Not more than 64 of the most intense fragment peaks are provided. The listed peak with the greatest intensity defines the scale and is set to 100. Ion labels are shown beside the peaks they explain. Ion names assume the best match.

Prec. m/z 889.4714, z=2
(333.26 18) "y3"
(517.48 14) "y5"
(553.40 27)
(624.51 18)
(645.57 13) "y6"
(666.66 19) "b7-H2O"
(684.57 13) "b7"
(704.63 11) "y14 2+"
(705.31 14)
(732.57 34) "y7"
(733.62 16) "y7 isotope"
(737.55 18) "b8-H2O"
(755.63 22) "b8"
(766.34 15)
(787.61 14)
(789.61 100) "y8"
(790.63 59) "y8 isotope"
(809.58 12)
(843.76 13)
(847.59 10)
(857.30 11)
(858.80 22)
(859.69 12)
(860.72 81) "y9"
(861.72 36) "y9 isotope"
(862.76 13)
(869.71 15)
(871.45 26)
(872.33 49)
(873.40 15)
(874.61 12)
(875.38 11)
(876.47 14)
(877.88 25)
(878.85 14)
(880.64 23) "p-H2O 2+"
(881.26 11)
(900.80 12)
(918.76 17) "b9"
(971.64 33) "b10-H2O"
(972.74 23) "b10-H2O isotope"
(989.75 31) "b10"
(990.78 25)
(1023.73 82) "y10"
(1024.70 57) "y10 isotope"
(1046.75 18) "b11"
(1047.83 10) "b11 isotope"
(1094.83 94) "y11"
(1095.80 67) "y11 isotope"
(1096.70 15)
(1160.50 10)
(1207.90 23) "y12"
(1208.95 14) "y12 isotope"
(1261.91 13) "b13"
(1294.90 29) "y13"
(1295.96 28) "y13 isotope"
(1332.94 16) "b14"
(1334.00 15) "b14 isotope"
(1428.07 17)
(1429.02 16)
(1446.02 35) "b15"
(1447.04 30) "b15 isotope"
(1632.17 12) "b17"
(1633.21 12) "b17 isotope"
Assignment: IADALSIAYAGSQALGEK (confidence 99%)
Molecular formula: C78H128N20O27 | Precursor error: +1.4 ppm | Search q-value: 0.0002 | Observed mass: 1776.928 Da | Order not fixed by the main ion series: I1-A4, G16-E17

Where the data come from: Sampled organism(s): Selaginella moellendorffii. Cleaved with trypsin. For these measurements the instrument was Orbitrap Fusion Lumos. Fragments were measured at unit resolution, so match them within 0.5 m/z.